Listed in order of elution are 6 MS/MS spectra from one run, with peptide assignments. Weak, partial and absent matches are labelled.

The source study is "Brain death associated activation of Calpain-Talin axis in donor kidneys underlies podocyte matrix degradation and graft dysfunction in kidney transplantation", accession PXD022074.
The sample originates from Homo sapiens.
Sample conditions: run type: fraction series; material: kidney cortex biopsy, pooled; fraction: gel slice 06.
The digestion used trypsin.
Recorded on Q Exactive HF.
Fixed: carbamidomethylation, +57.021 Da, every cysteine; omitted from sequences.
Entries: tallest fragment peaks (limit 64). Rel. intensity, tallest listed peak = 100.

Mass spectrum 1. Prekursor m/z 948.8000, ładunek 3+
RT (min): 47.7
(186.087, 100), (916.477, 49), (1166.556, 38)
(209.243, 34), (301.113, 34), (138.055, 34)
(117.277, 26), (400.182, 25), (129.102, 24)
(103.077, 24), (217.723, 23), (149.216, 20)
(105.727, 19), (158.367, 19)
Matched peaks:
1166.556 → y21^2
186.087 → b2
301.113 → b3
400.182 → b4
129.102 → y1-18
Candidates, best first:
1. NADVIAGFDDGVIVEKGN(deam)HDELMKEK (low, 50%)
2. NADVIAGFDDGVIVEKGNHDELMKEK isolated at M+1 (very low, 10%)
3. something unlisted (low, 40%)
A deamidated peptide is hard to tell from a heavier isotope of the unmodified one.

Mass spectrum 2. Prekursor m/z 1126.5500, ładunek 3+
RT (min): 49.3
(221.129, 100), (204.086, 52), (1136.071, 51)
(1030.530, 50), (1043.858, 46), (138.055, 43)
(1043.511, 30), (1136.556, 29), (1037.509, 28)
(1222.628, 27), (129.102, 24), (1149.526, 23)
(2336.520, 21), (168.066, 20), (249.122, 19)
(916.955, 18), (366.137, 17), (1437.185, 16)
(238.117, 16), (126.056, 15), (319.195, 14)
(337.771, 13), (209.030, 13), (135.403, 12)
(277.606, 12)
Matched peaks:
319.195 → y3
1149.526 → y10
916.955 → y16^2
1136.071 → y20^2
1437.185 → y26^2
1043.511 → y29^3
249.122 → b2
129.102 → y1-18
221.129 → a2
Candidates, best first:
1. TFPSASNTQATPDLLKGQQELTQQTNEETAK isolated at M+1 (low, 40%)
2. TFPSASN(deam)TQATPDLLKGQQELTQQTNEETAK (very low, 15%)
3. something unlisted (low, 45%)

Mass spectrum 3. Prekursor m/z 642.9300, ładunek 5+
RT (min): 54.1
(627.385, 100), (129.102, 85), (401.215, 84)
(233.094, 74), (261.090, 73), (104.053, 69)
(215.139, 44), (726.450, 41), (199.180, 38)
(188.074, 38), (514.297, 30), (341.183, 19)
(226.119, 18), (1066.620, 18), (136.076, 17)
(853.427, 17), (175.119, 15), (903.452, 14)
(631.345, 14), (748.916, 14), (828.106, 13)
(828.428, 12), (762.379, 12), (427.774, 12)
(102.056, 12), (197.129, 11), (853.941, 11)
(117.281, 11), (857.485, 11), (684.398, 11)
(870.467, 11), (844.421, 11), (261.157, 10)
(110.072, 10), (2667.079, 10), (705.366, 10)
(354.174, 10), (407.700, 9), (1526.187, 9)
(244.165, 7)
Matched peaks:
175.119 → y1
401.215 → y3
514.297 → y4
627.385 → y5
726.450 → y6
427.774 → y7^2
1066.620 → y9
684.398 → y12^2
748.916 → y13^2
870.467 → y22^3
261.090 → b2
233.094 → a2
226.119 → internal PQ
341.183 → internal PDK
102.056 → imm. E
104.053 → imm. M
110.072 → imm. H
136.076 → imm. Y
Candidates, best first:
1. MELEPQHYDVDINKELSTPDKVLIPER isolated at M+2 (low, 50%)
2. MELEPQHYDVDIN(deam)KELSTPDKVLIPER isolated at M+1 (very low, 35%)
3. something unlisted (very low, 15%)
A deamidated peptide is hard to tell from a heavier isotope of the unmodified one.
Protein match: Pleckstrin homology domain-containing family A member 6 (PLEKHA6, Q9Y2H5)
Location: 903-929
Taxon: Homo sapiens

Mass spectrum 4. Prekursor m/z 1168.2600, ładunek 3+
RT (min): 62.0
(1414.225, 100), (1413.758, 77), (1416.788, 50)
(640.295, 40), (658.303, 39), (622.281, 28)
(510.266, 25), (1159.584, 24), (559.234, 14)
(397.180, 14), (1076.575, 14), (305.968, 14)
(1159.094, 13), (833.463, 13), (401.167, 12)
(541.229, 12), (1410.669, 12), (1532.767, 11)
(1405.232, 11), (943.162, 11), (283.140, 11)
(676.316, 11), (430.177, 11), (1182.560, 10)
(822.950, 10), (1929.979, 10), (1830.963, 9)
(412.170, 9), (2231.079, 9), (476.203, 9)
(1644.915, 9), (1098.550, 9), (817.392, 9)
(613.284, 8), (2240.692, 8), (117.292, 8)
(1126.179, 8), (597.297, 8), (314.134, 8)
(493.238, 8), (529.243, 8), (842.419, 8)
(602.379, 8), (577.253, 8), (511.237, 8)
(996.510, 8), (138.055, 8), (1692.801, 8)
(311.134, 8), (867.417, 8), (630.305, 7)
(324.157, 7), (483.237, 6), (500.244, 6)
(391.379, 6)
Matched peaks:
602.379 → y5
833.463 → y7
1076.575 → y9
1416.788 → y13
1644.915 → y15
822.950 → y15^2
1830.963 → y17
1159.094 → y23^2
1413.758 → y28^2
476.203 → b5
577.253 → b6
676.316 → b7
1405.232 → y28-17^2
559.234 → b6-18
658.303 → b7-18
283.140 → internal PNA
401.167 → internal DLN(deam)G
510.266 → internal PNANI
597.297 → internal PNANIS
Candidates, best first:
1. GTSTETVPNANISGGSVVADLN(deam)GLAVKDACQTLLK isolated at M+1 (high, 90%)
Formula: C147H249N41O55S
Explained intensity: 42%
Protein match: Aldehyde oxidase (AOX1, Q06278)
Location: 1074-1108
Taxon: Homo sapiens
Order taken from the database: G1-E5, P8-I12, S13-V18, A19-D20, L21-N22, G23-V26, K27-D28, A29-C30, Q31-K35

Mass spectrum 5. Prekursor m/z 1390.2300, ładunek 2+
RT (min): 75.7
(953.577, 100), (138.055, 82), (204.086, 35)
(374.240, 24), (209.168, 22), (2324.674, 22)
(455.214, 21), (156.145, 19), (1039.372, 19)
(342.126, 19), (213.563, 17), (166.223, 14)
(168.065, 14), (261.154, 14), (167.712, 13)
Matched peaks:
261.154 → y2
374.240 → y3
953.577 → y9
342.126 → b3-18
455.214 → b4-18
Candidates, best first:
1. ETELYQYNILQMNAIPAAQVILNK isolated at M+2 (very low, 25%)
2. ETELYQYN(deam)ILQMNAIPAAQVILNK isolated at M+1 (very low, 15%)
3. ETELYQYNILQMN(deam)AIPAAQVILNK isolated at M+1 (very low, 10%)
4. something unlisted (low, 50%)
A deamidated peptide is hard to tell from a heavier isotope of the unmodified one.

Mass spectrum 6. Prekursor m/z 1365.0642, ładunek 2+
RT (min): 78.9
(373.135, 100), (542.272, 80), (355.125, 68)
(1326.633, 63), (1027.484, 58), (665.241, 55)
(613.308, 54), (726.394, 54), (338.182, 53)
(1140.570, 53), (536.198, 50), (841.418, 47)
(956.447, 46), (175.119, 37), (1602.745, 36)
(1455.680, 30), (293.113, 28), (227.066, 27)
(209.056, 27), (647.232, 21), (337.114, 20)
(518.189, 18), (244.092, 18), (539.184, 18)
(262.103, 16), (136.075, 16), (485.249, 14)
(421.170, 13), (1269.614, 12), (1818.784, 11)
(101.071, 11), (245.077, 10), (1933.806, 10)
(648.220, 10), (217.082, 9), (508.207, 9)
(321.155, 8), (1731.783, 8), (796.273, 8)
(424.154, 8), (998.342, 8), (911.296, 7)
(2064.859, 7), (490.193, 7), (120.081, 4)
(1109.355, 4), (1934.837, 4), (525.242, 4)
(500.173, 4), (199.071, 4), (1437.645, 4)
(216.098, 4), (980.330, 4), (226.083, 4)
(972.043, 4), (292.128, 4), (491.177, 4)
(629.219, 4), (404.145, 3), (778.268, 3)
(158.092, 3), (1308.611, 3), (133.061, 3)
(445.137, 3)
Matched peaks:
175.119 → y1
338.182 → y2
485.249 → y3
542.272 → y4
613.308 → y5
726.394 → y6
841.418 → y7
956.447 → y8
1027.484 → y9
1140.570 → y10
1269.614 → y11
1326.633 → y12
1455.680 → y13
1602.745 → y14
1731.783 → y15
245.077 → b2
373.135 → b3
536.198 → b4
665.241 → b5
998.342 → b8
158.092 → y1-17
321.155 → y2-17
525.242 → y4-17
1308.611 → y12-18
227.066 → b2-18
355.125 → b3-18
518.189 → b4-18
647.232 → b5-18
648.220 → b5-17
778.268 → b6-18
980.330 → b8-18
217.082 → a2
508.207 → a4
216.098 → internal SQ
292.128 → internal QY
293.113 → internal YE
421.170 → internal QYE
424.154 → internal YEM
539.184 → internal YEMD
101.071 → imm. Q
120.081 → imm. F
136.075 → imm. Y
Candidates, best first:
1. (ac)-DSQYEMDSEFEGELADDLAGFYR (high, 90%)
Formula: C118H165N27O46S
Explained intensity: 87%
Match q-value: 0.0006
Protein match: Aminopeptidase N (ANPEP, P15144)
Location: 173-195
Taxon: Homo sapiens
Order taken from the database: D1-S2, M6-S8